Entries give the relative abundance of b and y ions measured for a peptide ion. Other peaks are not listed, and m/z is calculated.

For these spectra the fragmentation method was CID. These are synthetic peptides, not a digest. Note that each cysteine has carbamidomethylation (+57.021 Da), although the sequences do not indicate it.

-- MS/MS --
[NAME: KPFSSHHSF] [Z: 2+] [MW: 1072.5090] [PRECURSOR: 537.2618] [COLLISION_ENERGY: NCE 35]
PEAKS
166.086|2 y1
226.155|13 b2
230.631|2 b4++
253.118|11 y2
264.122|4 y4++
342.677|6 b6++
351.154|11 y6++
390.177|26 y3
411.206|53 b7++
424.688|13 y7++
454.722|100 b8++
460.255|13 b4
473.214|42 y8++
527.236|2 y4
684.346|21 b6
701.300|13 y6
821.405|9 b7
848.369|6 y7
945.421|17 y8

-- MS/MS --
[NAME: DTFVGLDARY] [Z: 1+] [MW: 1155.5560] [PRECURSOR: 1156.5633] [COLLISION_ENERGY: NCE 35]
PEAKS
409.219|30 y3
524.246|1 y4
633.324|1 b6
694.352|2 y6
793.420|2 y7
940.489|3 y8
975.489|24 b9
1041.536|100 y9

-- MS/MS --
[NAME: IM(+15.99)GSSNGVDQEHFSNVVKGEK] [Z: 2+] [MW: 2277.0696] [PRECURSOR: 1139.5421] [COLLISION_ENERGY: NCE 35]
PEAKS
333.177|8 y3
461.272|22 y4
560.340|22 y5
606.255|6 b6
659.409|8 y6
663.277|4 b7
701.360|2 y12++
758.873|6 y13++
762.345|6 b8
773.452|10 y7
808.407|2 y14++
810.341|4 b15++
836.918|6 y15++
859.876|18 b16++
860.484|50 y8
877.372|58 b9
893.940|14 y16++
909.410|4 b17++
937.456|30 y17++
973.457|16 b18++
980.972|20 y18++
1001.968|30 b19++
1005.431|4 b10
1007.552|46 y9
1009.482|92 y19++
1066.489|100 b20++
1083.000|24 y20++
1144.611|22 y10
1271.532|16 b12
1273.654|30 y11
1401.712|100 y12
1418.600|30 b13
1505.633|12 b14
1516.739|48 y13
1619.675|8 b15
1672.829|16 y15
1718.744|26 b16
1786.872|8 y16
1817.812|34 b17
1945.907|14 b18

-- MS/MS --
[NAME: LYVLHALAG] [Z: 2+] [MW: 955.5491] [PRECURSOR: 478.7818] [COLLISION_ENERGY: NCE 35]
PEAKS
147.076|8 y2
277.155|27 b2
331.198|2 y4
340.708|2 y7++
349.205|2 b6++
376.223|8 b3
405.747|11 b7++
422.240|4 y8++
441.266|100 b8++
468.257|5 y5
581.341|12 y6
626.366|5 b5
680.409|59 y7
697.403|7 b6
810.487|57 b7
843.472|4 y8
881.524|2 b8

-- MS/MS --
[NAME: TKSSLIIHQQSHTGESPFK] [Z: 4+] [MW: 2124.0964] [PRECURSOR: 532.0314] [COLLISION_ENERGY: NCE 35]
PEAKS
230.150|5 b2
383.193|2 y7++
440.766|2 b8++
454.249|4 b12+++
461.553|5 y12+++
478.266|4 y4
487.932|5 b13+++
495.238|3 y9++
499.248|5 y13+++
504.795|3 b9++
506.939|7 b14+++
517.298|4 b5
536.943|1 y14+++
549.953|2 b15+++
559.267|1 y10++
568.825|4 b10++
574.637|4 y15+++
578.964|2 b16+++
603.648|7 y16+++
607.309|2 y5
611.315|2 b17+++
612.341|3 b11++
623.297|4 y11++
630.382|6 b6
632.659|100 y17+++
660.338|4 b18+++
664.330|5 y6
675.357|3 y18+++
680.870|4 b12++
691.826|13 y12++
743.466|2 b7
748.368|9 y13++
765.378|4 y7
804.910|4 y14++

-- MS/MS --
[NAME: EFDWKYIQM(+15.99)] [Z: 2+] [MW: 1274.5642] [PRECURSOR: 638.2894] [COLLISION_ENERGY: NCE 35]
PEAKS
277.118|33 b2
294.112|51 y2
392.145|8 b3
407.196|12 y3
442.720|10 y6++
500.234|11 y7++
555.766|16 b8++
570.259|44 y4
573.768|12 y8++
578.225|11 b4
698.354|100 y5
706.320|8 b5
869.383|6 b6
884.433|28 y6
982.467|26 b7
999.460|33 y7
1110.526|48 b8
1146.529|1 y8

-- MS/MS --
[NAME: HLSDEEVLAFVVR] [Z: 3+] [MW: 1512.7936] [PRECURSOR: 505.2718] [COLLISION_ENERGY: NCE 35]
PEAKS
175.119|3 y1
260.666|2 y4++
274.187|12 y2
296.184|3 y5++
352.726|15 y6++
356.151|2 b6++
373.256|16 y3
402.261|4 y7++
405.685|24 b7++
453.209|3 b4
462.227|100 b8++
497.746|63 b9++
520.324|63 y4
571.280|24 b10++
591.361|48 y5
620.814|30 b11++
670.348|13 b12++
704.445|15 y6
711.294|14 b6
810.363|30 b7
923.447|5 b8
994.484|4 b9